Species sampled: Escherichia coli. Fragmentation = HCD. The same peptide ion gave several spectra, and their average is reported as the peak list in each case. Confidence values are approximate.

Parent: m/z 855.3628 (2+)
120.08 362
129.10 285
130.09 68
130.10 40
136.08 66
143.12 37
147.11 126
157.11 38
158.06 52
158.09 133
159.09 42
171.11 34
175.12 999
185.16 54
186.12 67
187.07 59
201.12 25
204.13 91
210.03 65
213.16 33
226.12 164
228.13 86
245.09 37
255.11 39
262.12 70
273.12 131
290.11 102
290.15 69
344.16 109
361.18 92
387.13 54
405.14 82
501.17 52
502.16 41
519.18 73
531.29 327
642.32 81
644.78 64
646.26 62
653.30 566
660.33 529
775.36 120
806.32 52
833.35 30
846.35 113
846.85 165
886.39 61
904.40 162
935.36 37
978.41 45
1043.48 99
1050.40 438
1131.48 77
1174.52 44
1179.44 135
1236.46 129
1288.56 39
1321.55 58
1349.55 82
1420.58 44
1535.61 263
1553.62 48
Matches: {"(+27.99)-NFDNMREDEGLADR": "confident, 99%"}
Modifications: formylation on the N-terminus
Formula: C68H104N22O28S
Share of listed intensity explained: 79%
Residues whose order the peaks leave open: N1-F2, M5-R6
Labelled peaks: 175.12 (y1) | 290.15 (y2) | 361.18 (y3) | 531.29 (y5) | 660.33 (y6) | 775.36 (y7) | 904.40 (y8) | 653.30 (y11++) | 290.11 (b2) | 405.14 (b3) | 519.18 (b4) | 806.32 (b6) | 935.36 (b7) | 1050.40 (b8) | 1179.44 (b9) | 1236.46 (b10) | 1349.55 (b11) | 1420.58 (b12) | 1535.61 (b13) | 157.11 (y1-H2O) | 158.09 (y1-NH3) | 273.12 (y2-NH3) | 344.16 (y3-NH3) | 642.32 (y6-H2O) | 886.39 (y8-H2O) | 1043.48 (y9-NH3) | 1174.52 (y10-NH3) | 1288.56 (y11-NH3) | 644.78 (y11-NH3++) | 387.13 (b3-H2O) | 501.17 (b4-H2O) | 502.16 (b4-NH3) | 262.12 (a2) | 1321.55 (a11) | 846.35 (precursor-H2O++) | 846.85 (precursor-NH3++) | 143.12 (internal GL-CO) | 171.11 (internal GL) | 187.07 (internal EG) | 120.08 (F immonium)